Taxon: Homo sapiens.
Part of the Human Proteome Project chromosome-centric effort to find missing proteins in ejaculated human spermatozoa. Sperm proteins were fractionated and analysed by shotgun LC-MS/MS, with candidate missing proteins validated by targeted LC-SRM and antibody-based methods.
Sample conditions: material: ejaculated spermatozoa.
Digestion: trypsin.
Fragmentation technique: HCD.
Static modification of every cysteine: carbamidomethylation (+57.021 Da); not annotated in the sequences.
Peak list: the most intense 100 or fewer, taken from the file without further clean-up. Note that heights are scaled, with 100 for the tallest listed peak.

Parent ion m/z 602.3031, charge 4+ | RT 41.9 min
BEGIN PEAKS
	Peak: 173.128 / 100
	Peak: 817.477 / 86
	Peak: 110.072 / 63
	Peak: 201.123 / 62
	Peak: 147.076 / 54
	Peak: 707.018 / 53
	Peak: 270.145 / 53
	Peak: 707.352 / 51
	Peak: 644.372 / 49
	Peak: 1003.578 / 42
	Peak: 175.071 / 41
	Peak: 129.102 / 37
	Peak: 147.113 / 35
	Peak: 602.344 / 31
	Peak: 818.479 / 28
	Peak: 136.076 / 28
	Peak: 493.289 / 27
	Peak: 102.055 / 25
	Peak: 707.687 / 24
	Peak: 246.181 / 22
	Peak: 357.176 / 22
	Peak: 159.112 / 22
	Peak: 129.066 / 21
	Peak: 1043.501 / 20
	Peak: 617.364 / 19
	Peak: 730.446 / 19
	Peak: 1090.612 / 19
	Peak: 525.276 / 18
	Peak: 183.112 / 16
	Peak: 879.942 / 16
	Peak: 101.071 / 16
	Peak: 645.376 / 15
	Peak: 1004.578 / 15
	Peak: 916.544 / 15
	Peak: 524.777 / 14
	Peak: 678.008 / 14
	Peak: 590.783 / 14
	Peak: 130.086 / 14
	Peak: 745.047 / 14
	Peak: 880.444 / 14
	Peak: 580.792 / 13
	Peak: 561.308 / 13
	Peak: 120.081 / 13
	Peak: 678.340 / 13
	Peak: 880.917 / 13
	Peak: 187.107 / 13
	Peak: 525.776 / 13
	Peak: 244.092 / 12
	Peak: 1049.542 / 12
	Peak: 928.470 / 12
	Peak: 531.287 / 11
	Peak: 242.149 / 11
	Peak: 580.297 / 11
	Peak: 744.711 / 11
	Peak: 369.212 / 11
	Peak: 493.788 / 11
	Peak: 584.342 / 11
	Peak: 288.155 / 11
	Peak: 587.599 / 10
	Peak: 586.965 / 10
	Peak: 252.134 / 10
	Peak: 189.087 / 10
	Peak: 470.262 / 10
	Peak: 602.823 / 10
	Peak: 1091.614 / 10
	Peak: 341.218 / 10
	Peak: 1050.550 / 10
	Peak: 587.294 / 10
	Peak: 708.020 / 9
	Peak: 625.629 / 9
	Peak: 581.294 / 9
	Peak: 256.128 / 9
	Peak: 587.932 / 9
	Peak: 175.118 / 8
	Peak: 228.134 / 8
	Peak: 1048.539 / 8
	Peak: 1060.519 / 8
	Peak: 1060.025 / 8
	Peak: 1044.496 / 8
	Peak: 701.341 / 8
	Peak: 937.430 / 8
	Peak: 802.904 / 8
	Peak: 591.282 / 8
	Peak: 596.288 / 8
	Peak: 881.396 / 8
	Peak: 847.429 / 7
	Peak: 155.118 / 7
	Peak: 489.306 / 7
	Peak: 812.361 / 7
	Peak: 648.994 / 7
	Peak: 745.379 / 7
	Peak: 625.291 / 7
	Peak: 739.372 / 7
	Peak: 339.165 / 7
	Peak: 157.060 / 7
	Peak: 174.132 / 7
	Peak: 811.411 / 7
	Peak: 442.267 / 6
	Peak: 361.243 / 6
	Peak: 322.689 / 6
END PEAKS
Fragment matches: 147.113 = y(1)+ +K, 246.181 = y(2)+ +V, 928.470 = y(8)+, 1043.501 = y(9)+ +N[+0.9840], 590.783 = y(10)++ +H, 811.411 = y(14)++, 879.942 = y(15)++ +H, 586.965 = y(15)+++, 648.994 = y(17)+++ +SV, 678.008 = y(18)+++ +S, 1060.025 = y(19)++ +S, 707.018 = y(19)+++, 744.711 = y(20)+++ +I, 175.071 = b(2)+ +SS, 288.155 = b(3)+ +I, 129.102 = y(1)-H2O+, 130.086 = y(1)-NH3+, 802.904 = y(14)-NH3++, 157.060 = b(2)-H2O+, 270.145 = b(3)-H2O+, 357.176 = b(4)-H2O+, 147.076 = a(2)+, 442.267 = int(QISL), 101.071 = immonium Q, 102.055 = immonium E, 110.072 = immonium H, 587.294 = y(15)+++ isotope, 591.282 = y(10)++ isotope, 678.340 = y(18)+++ isotope, 707.352 = y(19)+++ isotope, 707.687 = y(19)+++ 2nd isotope, 708.020 = y(19)+++ 3rd isotope, 745.047 = y(20)+++ isotope, 745.379 = y(20)+++ 2nd isotope, 880.444 = y(15)++ isotope, 1044.496 = y(9)+ isotope, 1060.519 = y(19)++ isotope
Leading candidate: SSISSSVHQISLHN[+0.9840]SDTEHIVK, confident, 99%
Formula: C101H164N30O38; Calculated monoisotopic mass: 2405.1823 Da; Intensity explained: 42%; Taxon: Homo sapiens; Observed mass: 2405.183 Da; Order not shown by the fragments: S6-V7, Q9-L12, S15-I20